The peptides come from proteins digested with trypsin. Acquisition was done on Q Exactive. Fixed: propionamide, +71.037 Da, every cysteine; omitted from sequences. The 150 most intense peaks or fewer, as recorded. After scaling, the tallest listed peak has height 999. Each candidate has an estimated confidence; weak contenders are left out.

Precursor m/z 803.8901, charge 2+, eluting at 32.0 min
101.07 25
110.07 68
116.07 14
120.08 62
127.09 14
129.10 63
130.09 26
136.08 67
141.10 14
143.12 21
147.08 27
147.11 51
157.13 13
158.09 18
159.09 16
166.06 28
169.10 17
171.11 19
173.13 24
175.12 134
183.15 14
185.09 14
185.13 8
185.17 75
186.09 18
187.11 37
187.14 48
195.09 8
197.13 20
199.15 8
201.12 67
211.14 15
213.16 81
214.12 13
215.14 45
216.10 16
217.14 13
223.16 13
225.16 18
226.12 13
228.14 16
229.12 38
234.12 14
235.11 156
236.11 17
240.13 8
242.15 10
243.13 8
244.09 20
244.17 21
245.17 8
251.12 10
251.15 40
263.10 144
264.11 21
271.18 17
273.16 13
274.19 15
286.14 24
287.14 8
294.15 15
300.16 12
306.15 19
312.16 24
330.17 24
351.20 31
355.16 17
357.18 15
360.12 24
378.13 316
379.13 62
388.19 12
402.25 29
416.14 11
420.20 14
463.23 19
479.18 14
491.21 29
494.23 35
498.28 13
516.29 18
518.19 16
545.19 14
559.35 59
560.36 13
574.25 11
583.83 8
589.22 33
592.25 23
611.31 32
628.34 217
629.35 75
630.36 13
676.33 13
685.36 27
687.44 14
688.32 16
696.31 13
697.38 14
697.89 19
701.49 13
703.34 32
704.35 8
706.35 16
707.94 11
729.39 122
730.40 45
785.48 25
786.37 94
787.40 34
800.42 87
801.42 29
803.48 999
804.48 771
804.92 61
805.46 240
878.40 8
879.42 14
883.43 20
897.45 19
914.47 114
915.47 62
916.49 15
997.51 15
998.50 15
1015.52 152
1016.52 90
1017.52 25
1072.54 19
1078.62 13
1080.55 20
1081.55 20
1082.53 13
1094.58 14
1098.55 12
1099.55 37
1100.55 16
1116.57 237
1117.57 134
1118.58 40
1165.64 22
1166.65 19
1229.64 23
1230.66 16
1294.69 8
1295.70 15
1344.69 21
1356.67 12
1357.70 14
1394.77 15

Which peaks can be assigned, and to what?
[(175.12, "y1"), (274.19, "y2"), (402.25, "y3"), (628.34, "y5"), (729.39, "y6"), (914.47, "y8"), (1015.52, "y9"), (1116.57, "y10"), (1229.64, "y11"), (263.10, "b2"), (378.13, "b3"), (491.21, "b4"), (158.09, "y1-NH3"), (611.31, "y5-NH3"), (897.45, "y8-NH3"), (997.51, "y9-H2O"), (1099.55, "y10-NH3"), (360.12, "b3-H2O"), (574.25, "b5-H2O"), (235.11, "a2"), (186.09, "NA internal"), (187.14, "IT-CO internal"), (197.13, "IT-H2O internal"), (201.12, "DI-CO internal"), (215.14, "IT internal"), (216.10, "TN internal"), (228.14, "QV internal"), (229.12, "DI internal"), (287.14, "TNA internal"), (312.16, "DIT-H2O internal"), (330.17, "DIT internal"), (355.16, "PEQ internal"), (357.18, "EQV internal"), (388.19, "TTNA internal"), (101.07, "immonium Q"), (120.08, "immonium F"), (236.11, "a2 M+1"), (264.11, "b2 M+1"), (379.13, "b3 M+1"), (629.35, "y5 M+1"), (730.40, "y6 M+1"), (998.50, "y9-H2O M+1"), (1016.52, "y9 M+1"), (1017.52, "y9 M+2"), (1100.55, "y10-NH3 M+1"), (1117.57, "y10 M+1"), (1118.58, "y10 M+2"), (1230.66, "y11 M+1")]

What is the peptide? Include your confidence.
{"DFDITTNATPEQVR": 0.99}

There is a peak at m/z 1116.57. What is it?
Ion: y10. m/z: 1116.57. Corresponds to the last 10 residues (TTNATPEQVR), charge 1+.

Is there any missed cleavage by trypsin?
Missed cleavages: none.